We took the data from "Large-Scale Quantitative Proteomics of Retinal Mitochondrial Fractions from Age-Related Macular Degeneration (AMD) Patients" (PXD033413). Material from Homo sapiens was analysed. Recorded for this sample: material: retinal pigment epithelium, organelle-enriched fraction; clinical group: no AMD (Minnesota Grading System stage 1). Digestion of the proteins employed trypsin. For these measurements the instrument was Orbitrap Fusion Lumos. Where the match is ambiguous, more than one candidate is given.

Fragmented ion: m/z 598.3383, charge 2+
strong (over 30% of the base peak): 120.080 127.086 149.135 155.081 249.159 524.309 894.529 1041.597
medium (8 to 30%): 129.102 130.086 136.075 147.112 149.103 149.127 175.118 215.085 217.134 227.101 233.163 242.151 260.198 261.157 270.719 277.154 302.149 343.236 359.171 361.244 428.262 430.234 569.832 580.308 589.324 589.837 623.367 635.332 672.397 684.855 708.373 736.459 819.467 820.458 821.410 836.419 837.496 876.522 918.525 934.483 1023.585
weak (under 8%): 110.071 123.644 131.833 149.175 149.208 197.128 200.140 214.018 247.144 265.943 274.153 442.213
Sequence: GPFGTLVYTIK
Match confidence: very strong
Elemental formula: C58H90N12O15
Precursor mass error: -2.4 ppm
Matched intensity: 53%
Cleavages seen: 9 of 10
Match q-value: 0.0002
From protein: Metalloproteinase inhibitor 3 (TIMP3, P35625)
Protein's organism: Homo sapiens
Neutral mass: 1194.662 Da
Peptide ends: one end was not made by the enzyme
Residues the ladder does not order: L6-V7
Fragment annotation:
147.112,y1
260.198,y2
361.244,y3
524.309,y4
736.459,y6
894.529,y8
1041.597,y9
569.832,y10^2
155.081,b2
302.149,b3
359.171,b4
129.102,y1-H2O
130.086,y1-NH3
343.236,y3-H2O
876.522,y8-H2O
1023.585,y9-H2O
442.213,b5-H2O
127.086,a2
274.153,a3
120.080,imm. F
136.075,imm. Y